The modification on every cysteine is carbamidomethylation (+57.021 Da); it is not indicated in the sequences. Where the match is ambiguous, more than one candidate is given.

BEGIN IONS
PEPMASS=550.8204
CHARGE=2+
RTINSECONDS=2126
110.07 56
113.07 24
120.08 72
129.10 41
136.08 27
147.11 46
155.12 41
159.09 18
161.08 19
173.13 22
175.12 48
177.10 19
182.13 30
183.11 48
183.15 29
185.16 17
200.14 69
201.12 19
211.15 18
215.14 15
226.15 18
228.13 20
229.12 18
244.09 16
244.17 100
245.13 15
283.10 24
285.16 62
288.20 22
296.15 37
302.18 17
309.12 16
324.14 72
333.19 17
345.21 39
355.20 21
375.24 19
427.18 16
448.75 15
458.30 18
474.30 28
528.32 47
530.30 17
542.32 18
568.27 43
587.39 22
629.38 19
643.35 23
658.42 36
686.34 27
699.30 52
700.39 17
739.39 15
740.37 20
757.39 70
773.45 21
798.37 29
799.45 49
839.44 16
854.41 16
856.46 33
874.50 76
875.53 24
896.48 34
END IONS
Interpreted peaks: y2 (244.17), F immonium (120.08), b2-NH3 (285.16), y7 (799.45), y1 (147.11), y1-H2O (129.10), y3-H2O (355.20), b5 (629.38), y2-H2O (226.15), precursor-NH3^2 (542.32), b4 (530.30), b2 (302.18), y6 (700.39)
Rank 1: (+26)-FKVEVVEPK
Estimated confidence: more likely than not
Observed mass: 1099.626 Da

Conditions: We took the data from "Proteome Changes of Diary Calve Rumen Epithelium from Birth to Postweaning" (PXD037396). Organism: Bos taurus. Experimental condition: strain: Holstein; material: rumen epithelium. Cleavage enzyme: trypsin. The measurements used Q Exactive HF as the mass spectrometer and HCD for fragmentation.